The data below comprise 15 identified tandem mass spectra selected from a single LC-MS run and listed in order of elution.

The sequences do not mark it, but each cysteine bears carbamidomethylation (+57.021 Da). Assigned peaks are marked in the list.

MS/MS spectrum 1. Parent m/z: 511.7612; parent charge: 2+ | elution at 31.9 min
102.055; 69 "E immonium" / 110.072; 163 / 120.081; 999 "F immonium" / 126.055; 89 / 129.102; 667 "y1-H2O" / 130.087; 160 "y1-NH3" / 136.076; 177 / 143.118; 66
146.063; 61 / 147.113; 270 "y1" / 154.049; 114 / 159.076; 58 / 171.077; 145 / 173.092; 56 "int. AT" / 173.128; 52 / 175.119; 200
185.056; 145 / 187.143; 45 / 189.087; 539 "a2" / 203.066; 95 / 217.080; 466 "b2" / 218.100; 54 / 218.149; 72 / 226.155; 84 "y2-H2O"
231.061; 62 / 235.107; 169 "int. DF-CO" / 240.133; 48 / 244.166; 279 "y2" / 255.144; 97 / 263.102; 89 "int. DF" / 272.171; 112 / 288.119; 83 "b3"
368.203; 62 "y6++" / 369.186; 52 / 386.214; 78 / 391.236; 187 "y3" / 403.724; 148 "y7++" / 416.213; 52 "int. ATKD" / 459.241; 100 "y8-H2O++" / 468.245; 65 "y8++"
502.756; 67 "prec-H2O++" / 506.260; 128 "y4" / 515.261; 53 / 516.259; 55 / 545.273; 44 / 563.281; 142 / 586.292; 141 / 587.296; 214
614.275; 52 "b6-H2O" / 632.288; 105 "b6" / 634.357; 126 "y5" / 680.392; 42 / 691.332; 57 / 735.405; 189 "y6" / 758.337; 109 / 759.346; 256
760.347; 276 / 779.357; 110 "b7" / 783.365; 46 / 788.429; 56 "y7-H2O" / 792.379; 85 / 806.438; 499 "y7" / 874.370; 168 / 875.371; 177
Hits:
1. SEATKDFPK - 99%

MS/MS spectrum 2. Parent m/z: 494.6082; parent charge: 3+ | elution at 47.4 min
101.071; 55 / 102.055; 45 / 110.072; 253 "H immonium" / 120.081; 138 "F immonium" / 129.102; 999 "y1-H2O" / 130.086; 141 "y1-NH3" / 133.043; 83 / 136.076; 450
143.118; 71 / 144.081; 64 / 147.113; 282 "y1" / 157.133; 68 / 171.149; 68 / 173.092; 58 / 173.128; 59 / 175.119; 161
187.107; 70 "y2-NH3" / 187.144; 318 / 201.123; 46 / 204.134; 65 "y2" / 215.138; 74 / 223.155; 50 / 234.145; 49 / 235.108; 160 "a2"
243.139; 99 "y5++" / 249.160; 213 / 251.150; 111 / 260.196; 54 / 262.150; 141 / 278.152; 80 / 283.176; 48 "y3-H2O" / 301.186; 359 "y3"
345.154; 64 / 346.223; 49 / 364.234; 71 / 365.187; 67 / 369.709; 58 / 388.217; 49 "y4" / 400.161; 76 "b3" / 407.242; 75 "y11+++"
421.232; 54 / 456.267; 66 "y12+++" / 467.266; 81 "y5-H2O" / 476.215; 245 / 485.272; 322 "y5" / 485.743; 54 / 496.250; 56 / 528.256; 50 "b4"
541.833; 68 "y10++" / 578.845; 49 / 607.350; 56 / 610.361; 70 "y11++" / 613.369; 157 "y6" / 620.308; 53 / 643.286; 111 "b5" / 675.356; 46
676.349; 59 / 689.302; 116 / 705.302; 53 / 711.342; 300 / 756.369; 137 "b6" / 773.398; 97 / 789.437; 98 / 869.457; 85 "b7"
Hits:
1. DFHKDILKPSPGK - 99%

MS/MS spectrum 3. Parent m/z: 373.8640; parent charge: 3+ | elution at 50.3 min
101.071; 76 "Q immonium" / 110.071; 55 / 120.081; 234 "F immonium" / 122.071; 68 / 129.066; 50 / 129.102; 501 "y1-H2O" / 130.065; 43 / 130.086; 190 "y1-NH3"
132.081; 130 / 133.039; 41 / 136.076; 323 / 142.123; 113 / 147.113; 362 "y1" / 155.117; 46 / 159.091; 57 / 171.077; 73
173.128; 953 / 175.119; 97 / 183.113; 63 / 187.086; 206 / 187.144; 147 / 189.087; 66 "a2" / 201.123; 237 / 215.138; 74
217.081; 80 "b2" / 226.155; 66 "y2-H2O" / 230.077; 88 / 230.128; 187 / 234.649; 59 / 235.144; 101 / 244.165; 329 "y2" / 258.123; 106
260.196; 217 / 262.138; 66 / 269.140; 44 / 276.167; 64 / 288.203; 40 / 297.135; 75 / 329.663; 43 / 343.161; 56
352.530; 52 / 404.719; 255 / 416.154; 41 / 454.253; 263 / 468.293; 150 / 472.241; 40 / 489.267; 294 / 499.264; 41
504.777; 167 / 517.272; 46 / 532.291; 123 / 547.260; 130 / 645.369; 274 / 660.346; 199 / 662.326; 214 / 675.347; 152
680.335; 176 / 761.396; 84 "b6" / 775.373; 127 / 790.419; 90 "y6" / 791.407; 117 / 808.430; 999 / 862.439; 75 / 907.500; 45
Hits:
1. TDLFQRDPK - 90%

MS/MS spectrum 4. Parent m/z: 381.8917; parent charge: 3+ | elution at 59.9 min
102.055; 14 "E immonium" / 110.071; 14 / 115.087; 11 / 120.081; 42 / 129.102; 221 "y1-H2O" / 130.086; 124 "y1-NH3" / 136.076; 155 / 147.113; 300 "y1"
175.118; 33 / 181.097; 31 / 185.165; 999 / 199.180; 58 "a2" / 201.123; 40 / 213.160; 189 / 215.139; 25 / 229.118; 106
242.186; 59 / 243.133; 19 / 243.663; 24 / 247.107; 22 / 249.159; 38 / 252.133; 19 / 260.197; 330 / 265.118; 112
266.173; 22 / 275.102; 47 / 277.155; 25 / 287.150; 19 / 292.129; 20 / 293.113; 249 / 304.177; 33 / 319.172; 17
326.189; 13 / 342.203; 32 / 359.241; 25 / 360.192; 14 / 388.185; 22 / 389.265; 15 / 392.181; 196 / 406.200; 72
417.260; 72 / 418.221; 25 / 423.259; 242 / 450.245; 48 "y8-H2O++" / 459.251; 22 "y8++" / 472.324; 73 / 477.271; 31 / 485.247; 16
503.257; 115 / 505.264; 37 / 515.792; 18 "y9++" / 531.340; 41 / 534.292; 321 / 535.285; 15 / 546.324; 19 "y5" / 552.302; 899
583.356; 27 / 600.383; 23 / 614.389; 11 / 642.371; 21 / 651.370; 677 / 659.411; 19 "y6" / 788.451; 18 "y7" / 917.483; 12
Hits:
1. LIEELKAAEK - 90%
Probable second peptide in the scan: FRLPQPSSGR (3+, m/z 382.21): y1 175.118, b2 304.177, y3 319.172, b3 417.260, y5 503.257, b5 642.371

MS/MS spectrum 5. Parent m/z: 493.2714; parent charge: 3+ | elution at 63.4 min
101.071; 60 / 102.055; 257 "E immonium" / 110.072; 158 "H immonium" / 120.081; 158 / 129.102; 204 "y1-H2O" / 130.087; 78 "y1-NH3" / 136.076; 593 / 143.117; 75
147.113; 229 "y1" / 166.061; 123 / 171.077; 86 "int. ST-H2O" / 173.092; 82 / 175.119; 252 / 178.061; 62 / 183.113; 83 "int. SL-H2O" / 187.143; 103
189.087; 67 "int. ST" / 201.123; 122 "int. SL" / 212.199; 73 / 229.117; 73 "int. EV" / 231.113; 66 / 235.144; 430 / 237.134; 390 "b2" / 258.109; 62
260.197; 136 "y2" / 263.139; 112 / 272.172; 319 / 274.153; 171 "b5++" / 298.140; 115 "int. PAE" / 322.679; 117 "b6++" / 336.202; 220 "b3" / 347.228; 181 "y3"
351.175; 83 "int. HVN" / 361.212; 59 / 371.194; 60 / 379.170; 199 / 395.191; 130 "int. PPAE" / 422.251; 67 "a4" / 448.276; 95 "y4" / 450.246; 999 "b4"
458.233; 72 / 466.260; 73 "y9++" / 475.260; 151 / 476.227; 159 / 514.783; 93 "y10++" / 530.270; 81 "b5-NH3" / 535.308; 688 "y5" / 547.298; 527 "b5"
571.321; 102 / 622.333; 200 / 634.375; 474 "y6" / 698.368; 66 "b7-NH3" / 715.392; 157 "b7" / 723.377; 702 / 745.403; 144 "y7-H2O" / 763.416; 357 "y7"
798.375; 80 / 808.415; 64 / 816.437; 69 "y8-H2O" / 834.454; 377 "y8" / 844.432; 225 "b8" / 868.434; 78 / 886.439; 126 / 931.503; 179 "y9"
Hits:
1. VHVNPPAEVSTSLK - 99%

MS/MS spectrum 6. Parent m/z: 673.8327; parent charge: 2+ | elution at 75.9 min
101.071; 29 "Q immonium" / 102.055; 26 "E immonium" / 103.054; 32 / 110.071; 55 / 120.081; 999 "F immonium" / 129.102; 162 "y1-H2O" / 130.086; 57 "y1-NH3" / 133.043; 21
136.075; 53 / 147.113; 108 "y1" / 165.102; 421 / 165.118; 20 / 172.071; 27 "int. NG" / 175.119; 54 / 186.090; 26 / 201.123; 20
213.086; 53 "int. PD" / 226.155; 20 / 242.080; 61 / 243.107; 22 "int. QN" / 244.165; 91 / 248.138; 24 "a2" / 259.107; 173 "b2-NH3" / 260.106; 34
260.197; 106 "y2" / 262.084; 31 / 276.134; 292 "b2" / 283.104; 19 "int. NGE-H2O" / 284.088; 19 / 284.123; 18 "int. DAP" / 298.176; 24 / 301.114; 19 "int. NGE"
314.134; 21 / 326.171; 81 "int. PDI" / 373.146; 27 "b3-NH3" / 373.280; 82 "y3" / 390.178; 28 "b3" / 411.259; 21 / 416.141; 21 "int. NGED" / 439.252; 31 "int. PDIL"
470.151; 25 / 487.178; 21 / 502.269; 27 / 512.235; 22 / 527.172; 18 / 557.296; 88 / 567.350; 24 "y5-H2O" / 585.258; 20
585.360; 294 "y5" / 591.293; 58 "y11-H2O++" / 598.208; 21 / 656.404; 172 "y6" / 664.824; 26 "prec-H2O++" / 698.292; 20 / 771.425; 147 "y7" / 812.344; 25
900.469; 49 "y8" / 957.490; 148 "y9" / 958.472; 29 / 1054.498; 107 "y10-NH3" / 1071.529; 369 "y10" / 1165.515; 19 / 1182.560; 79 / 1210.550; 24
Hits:
1. FQNGEDAPDILK - 99%

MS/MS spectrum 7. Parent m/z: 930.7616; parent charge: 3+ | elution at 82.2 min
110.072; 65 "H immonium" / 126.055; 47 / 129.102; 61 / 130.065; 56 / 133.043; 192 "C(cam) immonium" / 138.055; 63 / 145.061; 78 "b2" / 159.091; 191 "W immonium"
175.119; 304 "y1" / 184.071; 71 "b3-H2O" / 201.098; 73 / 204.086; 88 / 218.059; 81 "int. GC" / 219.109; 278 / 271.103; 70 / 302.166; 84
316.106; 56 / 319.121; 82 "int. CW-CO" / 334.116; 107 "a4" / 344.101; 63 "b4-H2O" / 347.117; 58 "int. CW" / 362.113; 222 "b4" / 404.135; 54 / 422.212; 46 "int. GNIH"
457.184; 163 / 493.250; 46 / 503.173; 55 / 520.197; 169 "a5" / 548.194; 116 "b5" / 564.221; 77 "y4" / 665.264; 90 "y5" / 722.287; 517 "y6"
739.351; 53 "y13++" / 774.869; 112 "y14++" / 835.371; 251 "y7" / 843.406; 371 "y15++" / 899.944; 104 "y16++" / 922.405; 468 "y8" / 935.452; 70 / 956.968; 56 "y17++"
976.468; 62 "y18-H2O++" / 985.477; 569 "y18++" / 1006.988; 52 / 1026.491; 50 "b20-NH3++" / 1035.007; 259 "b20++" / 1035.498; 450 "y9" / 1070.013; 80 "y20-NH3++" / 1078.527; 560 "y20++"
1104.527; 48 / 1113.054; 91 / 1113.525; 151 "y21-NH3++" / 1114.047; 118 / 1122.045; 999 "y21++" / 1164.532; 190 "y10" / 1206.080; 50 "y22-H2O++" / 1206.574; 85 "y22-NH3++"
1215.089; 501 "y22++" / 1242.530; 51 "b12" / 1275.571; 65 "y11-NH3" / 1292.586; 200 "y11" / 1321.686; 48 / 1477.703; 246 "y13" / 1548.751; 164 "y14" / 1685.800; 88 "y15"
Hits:
1. GSGCWSSVGNIHAGKQELSIGTNCDR - 99%

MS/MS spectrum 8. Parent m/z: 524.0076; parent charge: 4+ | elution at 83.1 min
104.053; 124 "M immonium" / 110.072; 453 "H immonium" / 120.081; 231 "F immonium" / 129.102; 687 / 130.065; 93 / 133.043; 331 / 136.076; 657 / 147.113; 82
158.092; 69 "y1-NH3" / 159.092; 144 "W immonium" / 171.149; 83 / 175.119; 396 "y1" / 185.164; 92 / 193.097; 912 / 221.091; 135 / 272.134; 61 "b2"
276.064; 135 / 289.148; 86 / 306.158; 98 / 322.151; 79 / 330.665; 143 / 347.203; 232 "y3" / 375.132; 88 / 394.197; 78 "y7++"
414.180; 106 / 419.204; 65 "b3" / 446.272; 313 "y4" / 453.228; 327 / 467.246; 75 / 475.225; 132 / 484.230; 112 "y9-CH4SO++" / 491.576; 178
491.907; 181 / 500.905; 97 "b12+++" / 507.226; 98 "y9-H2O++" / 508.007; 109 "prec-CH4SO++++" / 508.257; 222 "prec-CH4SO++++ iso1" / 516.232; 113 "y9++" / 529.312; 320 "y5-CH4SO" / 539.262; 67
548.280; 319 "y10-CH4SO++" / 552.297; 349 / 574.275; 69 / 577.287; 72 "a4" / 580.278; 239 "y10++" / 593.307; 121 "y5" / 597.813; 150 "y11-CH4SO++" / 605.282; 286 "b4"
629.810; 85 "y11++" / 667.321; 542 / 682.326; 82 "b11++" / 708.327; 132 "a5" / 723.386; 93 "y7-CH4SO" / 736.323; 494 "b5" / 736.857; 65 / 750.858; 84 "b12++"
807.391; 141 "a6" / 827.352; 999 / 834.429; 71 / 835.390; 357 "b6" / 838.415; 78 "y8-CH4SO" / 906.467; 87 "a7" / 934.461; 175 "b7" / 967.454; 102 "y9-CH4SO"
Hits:
1. DRFWMVVKEDGHM[+15.9949]VTAR - 99%
Probable second peptide in the scan: GYCDVFMR (2+, m/z 524.22): b2 221.091, y2 306.158, y3 453.228, y4 552.297, y5 667.321, y6 827.352

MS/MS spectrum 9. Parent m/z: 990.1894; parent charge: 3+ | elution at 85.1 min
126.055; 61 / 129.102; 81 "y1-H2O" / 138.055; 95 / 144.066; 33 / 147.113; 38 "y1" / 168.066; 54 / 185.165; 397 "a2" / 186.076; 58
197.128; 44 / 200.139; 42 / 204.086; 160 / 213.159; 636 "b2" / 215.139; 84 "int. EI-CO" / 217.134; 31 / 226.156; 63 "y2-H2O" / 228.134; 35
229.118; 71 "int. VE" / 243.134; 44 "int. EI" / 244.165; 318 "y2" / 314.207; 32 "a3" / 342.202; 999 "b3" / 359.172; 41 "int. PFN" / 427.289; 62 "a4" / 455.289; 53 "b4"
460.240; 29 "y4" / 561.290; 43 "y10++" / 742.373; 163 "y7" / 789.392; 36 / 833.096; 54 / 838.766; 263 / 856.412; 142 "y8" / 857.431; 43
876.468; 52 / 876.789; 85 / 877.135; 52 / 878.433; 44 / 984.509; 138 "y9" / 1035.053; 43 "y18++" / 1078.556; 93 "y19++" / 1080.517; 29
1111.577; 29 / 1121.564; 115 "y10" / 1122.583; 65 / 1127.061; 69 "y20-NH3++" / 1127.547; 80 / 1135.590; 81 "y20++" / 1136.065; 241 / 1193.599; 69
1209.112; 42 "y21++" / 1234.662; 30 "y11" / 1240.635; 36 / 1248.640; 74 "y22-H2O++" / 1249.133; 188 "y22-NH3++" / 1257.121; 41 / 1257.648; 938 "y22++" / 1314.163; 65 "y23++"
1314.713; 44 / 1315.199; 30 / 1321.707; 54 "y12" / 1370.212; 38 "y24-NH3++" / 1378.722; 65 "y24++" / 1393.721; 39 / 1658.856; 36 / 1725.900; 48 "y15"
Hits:
1. IVEIPFNSTNKYQLSIHKNPNASEPK - 99%

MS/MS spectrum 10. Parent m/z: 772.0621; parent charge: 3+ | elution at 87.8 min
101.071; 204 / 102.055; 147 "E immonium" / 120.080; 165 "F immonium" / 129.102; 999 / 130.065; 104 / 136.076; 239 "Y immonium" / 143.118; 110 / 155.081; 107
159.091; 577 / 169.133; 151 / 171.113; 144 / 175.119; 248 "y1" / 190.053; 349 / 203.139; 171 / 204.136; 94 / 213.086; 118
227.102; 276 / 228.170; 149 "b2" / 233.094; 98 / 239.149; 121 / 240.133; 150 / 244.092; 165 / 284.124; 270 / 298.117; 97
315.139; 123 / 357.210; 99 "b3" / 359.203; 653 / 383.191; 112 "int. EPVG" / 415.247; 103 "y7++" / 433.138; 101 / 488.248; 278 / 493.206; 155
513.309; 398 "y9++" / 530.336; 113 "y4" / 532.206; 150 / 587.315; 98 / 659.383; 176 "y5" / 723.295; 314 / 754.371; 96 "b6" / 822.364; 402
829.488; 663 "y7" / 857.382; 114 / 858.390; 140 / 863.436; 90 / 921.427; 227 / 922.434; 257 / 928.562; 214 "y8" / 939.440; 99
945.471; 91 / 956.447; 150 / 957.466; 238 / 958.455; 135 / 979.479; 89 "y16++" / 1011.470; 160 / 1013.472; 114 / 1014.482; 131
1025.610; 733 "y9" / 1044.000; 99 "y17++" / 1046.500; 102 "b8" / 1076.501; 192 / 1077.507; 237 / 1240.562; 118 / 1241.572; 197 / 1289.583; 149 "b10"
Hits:
1. VKEFYSYENEPVGIENLKR - 99%
Probable second peptide in the scan: KQPDFSTSGQWQVVTECEGK (3+, m/z 771.03): y2 204.136, y4 493.206, y6 723.295, y7 822.364, y8 921.427, b10 1076.501

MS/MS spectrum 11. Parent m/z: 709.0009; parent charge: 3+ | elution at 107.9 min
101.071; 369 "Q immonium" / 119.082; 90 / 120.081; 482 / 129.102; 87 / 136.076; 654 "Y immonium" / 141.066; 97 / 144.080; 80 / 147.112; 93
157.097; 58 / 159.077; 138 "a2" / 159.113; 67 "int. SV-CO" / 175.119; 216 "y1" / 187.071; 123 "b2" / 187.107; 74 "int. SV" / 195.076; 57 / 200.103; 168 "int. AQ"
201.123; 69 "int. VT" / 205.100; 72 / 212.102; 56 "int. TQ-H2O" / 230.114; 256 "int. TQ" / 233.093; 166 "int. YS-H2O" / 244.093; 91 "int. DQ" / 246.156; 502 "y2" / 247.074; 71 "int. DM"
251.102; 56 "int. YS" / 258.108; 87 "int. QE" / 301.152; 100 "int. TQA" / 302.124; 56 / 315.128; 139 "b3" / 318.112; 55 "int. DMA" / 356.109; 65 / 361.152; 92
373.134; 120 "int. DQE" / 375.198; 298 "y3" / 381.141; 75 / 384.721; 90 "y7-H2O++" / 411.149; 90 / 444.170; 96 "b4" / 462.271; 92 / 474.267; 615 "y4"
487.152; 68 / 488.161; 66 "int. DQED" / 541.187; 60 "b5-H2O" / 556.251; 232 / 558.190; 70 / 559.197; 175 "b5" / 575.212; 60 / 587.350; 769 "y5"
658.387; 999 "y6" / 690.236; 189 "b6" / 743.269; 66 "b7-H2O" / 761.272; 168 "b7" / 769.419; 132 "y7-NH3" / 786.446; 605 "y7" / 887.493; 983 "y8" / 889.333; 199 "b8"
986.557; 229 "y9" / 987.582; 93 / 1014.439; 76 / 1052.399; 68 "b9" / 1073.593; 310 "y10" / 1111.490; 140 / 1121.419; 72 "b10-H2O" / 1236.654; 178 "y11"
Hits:
1. ADQEDMAQYSVTQAIVEAR - 99%

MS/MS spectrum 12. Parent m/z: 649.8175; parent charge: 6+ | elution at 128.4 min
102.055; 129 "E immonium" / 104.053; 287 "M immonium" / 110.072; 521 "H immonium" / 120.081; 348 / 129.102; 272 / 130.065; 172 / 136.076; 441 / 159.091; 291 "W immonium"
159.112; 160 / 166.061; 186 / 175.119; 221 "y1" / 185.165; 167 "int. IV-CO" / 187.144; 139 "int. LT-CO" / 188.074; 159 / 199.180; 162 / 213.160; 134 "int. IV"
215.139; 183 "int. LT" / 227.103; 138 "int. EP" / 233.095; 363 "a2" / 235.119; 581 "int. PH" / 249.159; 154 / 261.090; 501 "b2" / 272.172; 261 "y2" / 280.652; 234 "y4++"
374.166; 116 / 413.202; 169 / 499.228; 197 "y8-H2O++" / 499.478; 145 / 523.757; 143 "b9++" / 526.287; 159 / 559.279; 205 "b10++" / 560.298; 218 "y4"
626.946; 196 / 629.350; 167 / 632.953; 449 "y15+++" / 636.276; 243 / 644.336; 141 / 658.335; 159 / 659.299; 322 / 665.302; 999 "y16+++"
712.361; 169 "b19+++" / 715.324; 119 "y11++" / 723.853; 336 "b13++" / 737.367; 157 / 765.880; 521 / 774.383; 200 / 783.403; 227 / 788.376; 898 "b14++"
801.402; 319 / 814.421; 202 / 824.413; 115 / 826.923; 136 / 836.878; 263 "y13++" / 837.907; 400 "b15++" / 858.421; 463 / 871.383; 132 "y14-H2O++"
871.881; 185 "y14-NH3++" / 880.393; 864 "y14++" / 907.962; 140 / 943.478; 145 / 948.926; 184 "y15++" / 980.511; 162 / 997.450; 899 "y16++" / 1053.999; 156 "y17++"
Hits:
1. MEIVDHALHALTDEVIIPHSGWEREPNEDCKPR - 90%

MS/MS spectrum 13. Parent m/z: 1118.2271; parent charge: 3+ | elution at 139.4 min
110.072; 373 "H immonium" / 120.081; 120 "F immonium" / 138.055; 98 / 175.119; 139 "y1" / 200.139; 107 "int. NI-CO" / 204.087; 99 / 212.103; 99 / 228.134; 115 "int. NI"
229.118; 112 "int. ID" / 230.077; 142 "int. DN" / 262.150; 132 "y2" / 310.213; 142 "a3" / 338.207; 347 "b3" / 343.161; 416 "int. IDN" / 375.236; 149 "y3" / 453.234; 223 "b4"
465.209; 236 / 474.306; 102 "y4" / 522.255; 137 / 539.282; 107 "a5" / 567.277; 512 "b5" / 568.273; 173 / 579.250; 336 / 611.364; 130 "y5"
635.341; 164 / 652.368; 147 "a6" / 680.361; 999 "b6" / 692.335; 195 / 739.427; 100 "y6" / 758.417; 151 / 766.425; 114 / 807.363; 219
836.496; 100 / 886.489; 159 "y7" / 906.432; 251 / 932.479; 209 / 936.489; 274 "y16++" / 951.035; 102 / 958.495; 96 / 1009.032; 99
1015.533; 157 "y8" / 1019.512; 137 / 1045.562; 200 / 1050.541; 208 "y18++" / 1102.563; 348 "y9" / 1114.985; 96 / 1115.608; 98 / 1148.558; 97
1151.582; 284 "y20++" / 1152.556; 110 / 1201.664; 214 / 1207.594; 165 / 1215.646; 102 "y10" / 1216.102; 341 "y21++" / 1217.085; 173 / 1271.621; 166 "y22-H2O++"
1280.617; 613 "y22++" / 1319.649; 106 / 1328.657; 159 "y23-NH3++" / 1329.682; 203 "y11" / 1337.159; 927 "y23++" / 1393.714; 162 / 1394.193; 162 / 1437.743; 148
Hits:
1. [-17.0265]-QLIDNILEESDIDRDGTINLSEFQHVISR - 99%

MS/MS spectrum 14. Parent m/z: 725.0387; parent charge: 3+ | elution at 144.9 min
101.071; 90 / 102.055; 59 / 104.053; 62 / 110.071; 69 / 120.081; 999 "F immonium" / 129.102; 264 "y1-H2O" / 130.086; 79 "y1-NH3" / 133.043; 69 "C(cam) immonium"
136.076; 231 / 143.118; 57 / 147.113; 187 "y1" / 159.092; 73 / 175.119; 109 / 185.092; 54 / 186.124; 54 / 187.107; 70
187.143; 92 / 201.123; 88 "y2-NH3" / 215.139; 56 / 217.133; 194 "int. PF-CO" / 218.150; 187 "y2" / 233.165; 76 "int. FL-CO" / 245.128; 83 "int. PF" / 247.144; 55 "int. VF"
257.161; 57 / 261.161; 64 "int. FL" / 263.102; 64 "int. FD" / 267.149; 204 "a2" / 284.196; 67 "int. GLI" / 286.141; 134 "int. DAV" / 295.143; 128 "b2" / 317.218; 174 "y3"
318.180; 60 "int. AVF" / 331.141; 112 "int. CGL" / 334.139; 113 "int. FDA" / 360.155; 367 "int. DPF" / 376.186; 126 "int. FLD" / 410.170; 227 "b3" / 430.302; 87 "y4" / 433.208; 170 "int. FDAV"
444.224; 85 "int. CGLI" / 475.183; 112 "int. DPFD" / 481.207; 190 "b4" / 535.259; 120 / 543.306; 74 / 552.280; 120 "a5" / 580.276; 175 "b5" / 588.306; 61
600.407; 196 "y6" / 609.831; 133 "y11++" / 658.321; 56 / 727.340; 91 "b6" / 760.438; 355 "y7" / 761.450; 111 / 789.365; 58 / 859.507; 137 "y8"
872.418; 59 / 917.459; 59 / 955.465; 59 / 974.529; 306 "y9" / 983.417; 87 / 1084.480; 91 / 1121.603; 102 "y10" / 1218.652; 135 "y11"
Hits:
1. FFDAVFLDPFDVCGLIVAK - 99%

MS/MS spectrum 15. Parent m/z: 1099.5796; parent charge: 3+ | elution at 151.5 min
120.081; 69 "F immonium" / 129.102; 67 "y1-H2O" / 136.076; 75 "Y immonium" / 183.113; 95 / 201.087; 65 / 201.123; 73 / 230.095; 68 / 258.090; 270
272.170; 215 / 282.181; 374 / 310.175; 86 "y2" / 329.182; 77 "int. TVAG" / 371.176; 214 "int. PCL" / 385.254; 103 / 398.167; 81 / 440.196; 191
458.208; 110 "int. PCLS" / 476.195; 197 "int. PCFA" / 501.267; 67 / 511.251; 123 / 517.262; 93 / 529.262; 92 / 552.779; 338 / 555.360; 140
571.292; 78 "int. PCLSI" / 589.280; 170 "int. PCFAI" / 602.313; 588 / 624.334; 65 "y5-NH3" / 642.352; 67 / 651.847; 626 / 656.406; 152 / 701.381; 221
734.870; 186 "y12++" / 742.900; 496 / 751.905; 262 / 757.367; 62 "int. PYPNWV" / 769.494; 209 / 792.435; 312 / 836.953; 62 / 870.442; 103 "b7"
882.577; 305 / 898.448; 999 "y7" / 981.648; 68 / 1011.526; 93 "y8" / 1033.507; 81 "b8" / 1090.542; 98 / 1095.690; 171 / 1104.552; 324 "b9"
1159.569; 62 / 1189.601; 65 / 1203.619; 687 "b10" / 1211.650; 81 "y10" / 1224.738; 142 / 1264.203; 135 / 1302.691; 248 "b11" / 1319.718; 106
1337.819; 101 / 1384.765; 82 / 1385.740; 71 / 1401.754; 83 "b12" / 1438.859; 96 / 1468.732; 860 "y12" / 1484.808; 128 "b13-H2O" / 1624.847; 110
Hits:
1. IPYPNWVYAVVVTVAGVPCLSIPCFAIYK - 85%
Probable second peptide in the scan: EAASGLLQGGPALGHALEWTLENVLLTAVLPR (3+, m/z 1099.61): b2 201.087, y2 272.170, y3 385.254, b6 529.262, y5 555.360, y6 656.406, y7 769.494, y8 882.577, y9 981.648, y10 1095.690, y11 1224.738, y12 1337.819, y13 1438.859

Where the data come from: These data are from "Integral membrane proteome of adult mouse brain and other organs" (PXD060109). The sample was sourced from Mus musculus. Sample conditions: genotype: wild type; material: intestine; extract: integral membrane fraction (carbonate-extracted); time: adult. Digestion of the proteins employed trypsin.